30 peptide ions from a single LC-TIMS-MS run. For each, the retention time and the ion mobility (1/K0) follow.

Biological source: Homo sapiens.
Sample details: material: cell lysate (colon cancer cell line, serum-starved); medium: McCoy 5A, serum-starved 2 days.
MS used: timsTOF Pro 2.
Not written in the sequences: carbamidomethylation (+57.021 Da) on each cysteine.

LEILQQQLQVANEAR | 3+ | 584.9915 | 34.3 min | 0.889
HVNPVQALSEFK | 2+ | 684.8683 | 28.9 min | 1.004
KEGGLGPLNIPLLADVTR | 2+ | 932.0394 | 46.9 min | 1.167
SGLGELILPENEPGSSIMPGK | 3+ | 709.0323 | 42.9 min | 0.885
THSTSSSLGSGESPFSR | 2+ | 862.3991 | 16.2 min | 1.066
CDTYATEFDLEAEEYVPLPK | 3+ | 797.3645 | 47.6 min | 1.028
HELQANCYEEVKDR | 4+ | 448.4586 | 12.3 min | 0.801
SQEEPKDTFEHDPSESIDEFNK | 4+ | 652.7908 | 24.6 min | 0.913
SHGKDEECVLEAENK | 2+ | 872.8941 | 9.8 min | 1.096
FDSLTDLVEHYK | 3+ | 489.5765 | 37.1 min | 0.802
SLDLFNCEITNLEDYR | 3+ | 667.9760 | 47.3 min | 0.907
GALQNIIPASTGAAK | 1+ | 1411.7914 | 28.7 min | 1.287
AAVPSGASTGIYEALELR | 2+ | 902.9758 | 39.7 min | 1.129
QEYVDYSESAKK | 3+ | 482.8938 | 11.4 min | 0.790
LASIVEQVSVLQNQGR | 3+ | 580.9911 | 36.4 min | 0.875
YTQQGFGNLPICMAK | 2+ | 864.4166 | 35.4 min | 1.100
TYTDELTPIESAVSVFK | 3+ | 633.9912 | 48.5 min | 0.932
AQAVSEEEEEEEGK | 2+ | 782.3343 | 10.2 min | 1.035
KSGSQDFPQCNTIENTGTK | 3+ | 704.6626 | 16.1 min | 0.885
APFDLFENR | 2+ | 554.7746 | 35.4 min | 0.892
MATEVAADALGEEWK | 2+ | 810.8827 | 34.6 min | 1.060
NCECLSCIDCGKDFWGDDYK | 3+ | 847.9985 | 33.3 min | 0.958
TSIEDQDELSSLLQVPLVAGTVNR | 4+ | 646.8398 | 50.4 min | 0.924
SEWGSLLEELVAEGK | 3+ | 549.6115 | 50.4 min | 0.825
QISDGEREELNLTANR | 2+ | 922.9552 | 20.7 min | 1.141
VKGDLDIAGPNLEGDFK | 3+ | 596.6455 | 31.9 min | 0.922
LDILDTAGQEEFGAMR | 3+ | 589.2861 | 40.9 min | 0.867
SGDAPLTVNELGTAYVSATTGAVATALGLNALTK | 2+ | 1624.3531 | 52.8 min | 1.527
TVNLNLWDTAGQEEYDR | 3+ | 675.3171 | 37.9 min | 0.922
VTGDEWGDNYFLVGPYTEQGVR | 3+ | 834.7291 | 44.7 min | 1.059